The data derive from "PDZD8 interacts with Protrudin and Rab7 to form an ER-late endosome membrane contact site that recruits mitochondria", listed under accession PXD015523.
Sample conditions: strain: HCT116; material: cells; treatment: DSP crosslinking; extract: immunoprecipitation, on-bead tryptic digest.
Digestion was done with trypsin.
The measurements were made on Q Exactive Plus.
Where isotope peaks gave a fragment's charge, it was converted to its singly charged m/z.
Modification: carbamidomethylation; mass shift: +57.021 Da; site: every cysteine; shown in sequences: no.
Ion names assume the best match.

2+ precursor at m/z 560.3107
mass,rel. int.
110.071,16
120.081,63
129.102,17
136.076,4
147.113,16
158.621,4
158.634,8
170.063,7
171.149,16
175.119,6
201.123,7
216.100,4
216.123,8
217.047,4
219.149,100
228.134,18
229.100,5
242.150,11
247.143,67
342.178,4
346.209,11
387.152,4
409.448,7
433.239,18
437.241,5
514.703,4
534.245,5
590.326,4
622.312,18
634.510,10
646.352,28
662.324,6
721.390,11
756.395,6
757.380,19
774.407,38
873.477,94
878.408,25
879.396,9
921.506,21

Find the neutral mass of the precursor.
With 1.00728 as the proton mass, (m/z − 1.00728) × 2 = 1118.607 Da.

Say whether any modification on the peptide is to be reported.
No reportable modification.

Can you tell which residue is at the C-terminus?
Lysine, K.

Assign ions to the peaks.
147.113 = y1, 433.239 = y4, 646.352 = y6, 873.477 = y8, 437.241 = y8++, 247.143 = b2, 346.209 = b3, 774.407 = b7, 129.102 = y1-H2O, 756.395 = b7-H2O, 757.380 = b7-NH3, 219.149 = a2, 228.134 = int VQ, 342.178 = int VQN, 120.081 = immonium F

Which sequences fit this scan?
FVVQNVSAQK - 99%

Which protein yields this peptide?
Heat shock protein 105 kDa (HSPH1, Q92598), residues 462 to 471.

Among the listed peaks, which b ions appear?
b2, b3 and b7.

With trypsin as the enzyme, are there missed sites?
It has none.

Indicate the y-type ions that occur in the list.
y1, y4, y6 and y8.